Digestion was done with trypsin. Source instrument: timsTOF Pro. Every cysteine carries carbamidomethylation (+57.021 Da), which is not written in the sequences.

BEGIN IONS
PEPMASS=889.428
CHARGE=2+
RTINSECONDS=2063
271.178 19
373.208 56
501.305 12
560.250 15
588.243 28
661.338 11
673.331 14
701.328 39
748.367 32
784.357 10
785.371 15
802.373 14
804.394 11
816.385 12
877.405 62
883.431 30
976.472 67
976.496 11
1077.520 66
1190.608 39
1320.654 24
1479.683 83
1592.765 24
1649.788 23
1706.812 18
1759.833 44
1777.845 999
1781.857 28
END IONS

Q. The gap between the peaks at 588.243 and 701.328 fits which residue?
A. gap=113.085; residue=leucine or isoleucine (L/I); residue mass=113.084

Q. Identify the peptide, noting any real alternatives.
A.
1) AGGICELTVESCKPEK, probability 99%

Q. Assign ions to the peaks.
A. 373.208 = y3 | 501.305 = y4 | 560.250 = a6 | 588.243 = b6 | 661.338 = y5 | 673.331 = a7 | 701.328 = b7 | 748.367 = y6 | 784.357 = b8-H2O | 802.373 = b8 | 816.385 = b15 2+ | 877.405 = y7 | 883.431 = b9-H2O | 976.472 = y8 | 1077.520 = y9 | 1190.608 = y10 | 1479.683 = y12 | 1592.765 = y13 | 1649.788 = y14 | 1706.812 = y15 | 1777.845 = p

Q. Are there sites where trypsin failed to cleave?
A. There are none.

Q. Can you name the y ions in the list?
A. y3, y4, y5, y6, y7, y8, y9, y10, y12, y13, y14 and y15.

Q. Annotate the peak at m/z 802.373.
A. The peak at m/z 802.373 is b8: the first 8 residues (AGGICELT), charge 1+.